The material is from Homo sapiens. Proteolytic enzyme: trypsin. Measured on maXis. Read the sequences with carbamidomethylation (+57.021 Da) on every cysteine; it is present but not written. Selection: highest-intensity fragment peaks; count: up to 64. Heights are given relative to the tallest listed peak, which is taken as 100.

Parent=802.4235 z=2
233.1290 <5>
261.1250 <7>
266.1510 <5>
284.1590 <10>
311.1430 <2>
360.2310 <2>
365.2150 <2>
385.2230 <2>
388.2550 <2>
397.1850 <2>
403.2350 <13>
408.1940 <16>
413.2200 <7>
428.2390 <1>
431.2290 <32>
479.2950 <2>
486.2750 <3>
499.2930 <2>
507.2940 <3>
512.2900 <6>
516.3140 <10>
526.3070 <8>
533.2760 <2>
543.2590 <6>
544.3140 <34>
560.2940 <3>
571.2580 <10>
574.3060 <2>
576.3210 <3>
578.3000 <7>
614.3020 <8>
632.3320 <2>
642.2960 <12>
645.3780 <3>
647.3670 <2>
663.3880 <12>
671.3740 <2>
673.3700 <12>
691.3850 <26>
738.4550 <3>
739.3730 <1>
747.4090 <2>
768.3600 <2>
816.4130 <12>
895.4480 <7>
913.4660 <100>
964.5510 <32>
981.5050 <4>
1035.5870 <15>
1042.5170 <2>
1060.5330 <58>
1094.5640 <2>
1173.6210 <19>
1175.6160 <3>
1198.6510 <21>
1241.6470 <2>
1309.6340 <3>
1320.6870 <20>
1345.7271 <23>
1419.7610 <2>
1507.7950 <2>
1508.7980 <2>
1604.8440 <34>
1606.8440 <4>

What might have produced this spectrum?
PSVFIFPPSDEQLK (0.99)

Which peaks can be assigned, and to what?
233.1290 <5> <n/a>
261.1250 <7> <n/a>
266.1510 <5> <b3-H2O>
284.1590 <10> <b3>
311.1430 <2> <n/a>
360.2310 <2> <int. VFI>
365.2150 <2> <n/a>
385.2230 <2> <n/a>
388.2550 <2> <y3>
397.1850 <2> <n/a>
403.2350 <13> <a4>
408.1940 <16> <n/a>
413.2200 <7> <b4-H2O>
428.2390 <1> <n/a>
431.2290 <32> <b4>
479.2950 <2> <n/a>
486.2750 <3> <n/a>
499.2930 <2> <y4-H2O>
507.2940 <3> <n/a>
512.2900 <6> <n/a>
516.3140 <10> <n/a>
526.3070 <8> <b5-H2O>
533.2760 <2> <n/a>
543.2590 <6> <n/a>
544.3140 <34> <b5>
560.2940 <3> <n/a>
571.2580 <10> <n/a>
574.3060 <2> <n/a>
576.3210 <3> <n/a>
578.3000 <7> <y10-H2O²⁺>
614.3020 <8> <n/a>
632.3320 <2> <y5>
642.2960 <12> <n/a>
645.3780 <3> <n/a>
647.3670 <2> <n/a>
663.3880 <12> <a6>
671.3740 <2> <n/a>
673.3700 <12> <b6-H2O>
691.3850 <26> <b6>
738.4550 <3> <n/a>
739.3730 <1> <n/a>
747.4090 <2> <n/a>
768.3600 <2> <n/a>
816.4130 <12> <y7>
895.4480 <7> <y8-H2O>
913.4660 <100> <y8>
964.5510 <32> <n/a>
981.5050 <4> <n/a>
1035.5870 <15> <n/a>
1042.5170 <2> <y9-H2O>
1060.5330 <58> <y9>
1094.5640 <2> <n/a>
1173.6210 <19> <y10>
1175.6160 <3> <n/a>
1198.6510 <21> <n/a>
1241.6470 <2> <n/a>
1309.6340 <3> <n/a>
1320.6870 <20> <y11>
1345.7271 <23> <n/a>
1419.7610 <2> <y12>
1507.7950 <2> <n/a>
1508.7980 <2> <n/a>
1604.8440 <34> <n/a>
1606.8440 <4> <n/a>

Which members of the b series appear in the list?
b3, b4, b5 and b6.

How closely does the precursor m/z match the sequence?
Since the calculated m/z is 802.4220, the error works out to +1.9 ppm.